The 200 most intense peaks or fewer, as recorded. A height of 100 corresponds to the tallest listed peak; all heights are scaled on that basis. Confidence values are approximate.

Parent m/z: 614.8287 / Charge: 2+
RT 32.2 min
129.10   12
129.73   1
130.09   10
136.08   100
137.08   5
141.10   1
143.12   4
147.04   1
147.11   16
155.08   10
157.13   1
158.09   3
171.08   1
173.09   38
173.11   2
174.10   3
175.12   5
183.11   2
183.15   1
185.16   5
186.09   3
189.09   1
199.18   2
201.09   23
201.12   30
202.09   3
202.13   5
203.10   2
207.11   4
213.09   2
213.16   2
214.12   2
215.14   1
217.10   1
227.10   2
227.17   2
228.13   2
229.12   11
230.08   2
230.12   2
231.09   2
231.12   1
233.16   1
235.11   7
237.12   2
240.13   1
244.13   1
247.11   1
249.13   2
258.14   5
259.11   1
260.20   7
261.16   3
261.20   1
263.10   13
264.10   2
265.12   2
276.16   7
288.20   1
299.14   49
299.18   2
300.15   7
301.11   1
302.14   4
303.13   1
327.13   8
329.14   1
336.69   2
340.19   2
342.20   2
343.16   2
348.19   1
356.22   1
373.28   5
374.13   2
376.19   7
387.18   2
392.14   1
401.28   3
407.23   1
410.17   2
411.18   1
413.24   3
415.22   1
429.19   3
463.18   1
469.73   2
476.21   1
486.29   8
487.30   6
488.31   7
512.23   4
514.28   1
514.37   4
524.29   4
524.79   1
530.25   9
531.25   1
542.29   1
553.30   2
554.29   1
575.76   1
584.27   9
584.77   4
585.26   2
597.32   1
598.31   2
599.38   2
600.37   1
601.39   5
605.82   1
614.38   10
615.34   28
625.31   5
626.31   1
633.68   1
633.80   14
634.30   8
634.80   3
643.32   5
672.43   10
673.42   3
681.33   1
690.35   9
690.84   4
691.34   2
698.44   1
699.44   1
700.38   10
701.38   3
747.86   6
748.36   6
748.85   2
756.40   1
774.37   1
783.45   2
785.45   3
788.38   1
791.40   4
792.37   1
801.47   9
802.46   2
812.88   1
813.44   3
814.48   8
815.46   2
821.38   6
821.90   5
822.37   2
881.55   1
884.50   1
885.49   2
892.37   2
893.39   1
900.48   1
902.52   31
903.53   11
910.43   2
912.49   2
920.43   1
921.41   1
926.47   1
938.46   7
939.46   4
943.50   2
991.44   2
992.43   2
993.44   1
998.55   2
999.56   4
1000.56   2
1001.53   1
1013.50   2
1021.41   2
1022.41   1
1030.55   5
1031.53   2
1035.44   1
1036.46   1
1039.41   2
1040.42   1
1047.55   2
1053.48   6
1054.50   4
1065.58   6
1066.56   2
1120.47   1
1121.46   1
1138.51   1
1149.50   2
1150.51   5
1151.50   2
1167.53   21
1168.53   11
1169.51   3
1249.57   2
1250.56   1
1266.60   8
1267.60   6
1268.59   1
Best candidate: YYTEAIDLIK
Probability: 0.99
Modified residues: none
Formula: C58H89N11O18
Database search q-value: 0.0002
Order not shown by the fragments: none
Peak identities:
147.11: y1
260.20: y2
373.28: y3
488.31: y4
601.39: y5
672.43: y6
801.47: y7
902.52: y8
1065.58: y9
327.13: b2
129.10: y1-H2O
130.09: y1-NH3
884.50: y8-H2O
885.49: y8-NH3
524.29: y9-H2O++
410.17: b3-H2O
299.14: a2
605.82: precursor-H2O++
302.14: int(TEA)
342.20: int(IDL)
415.22: int(TEAI)
136.08: imm Y
137.08: imm Y isotope
524.79: y9-H2O++ isotope
903.53: y8 isotope
Likely also present: AEFDIVNDFTREEEK, 3+, precursor 614.63. Ions: b2 201.09, y2 276.16, b4 463.18, y5 690.35, y6 791.40, y7 938.46, y8 1053.48, y9 1167.53, y10 1266.60

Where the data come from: The study characterises S-adenosylmethionine synthetase (PfSAMS) of Plasmodium falciparum with a conditional knockdown and proximity-dependent biotin identification (BioID). Parasite lines expressing PfSAMS fused to GFP-BirA were biotin-labelled, and biotinylated proteins from schizonts or gametocytes were enriched on streptavidin and compared with controls to define the PfSAMS interaction network. Recorded for this sample: organism: Plasmodium falciparum; strain: NF54; extract: streptavidin pull-down of biotinylated proteins; method: nanoLC-MS/MS Orbitrap Exploris 480 DDA positive mode. Enzyme: trypsin. Precursors were fragmented using HCD.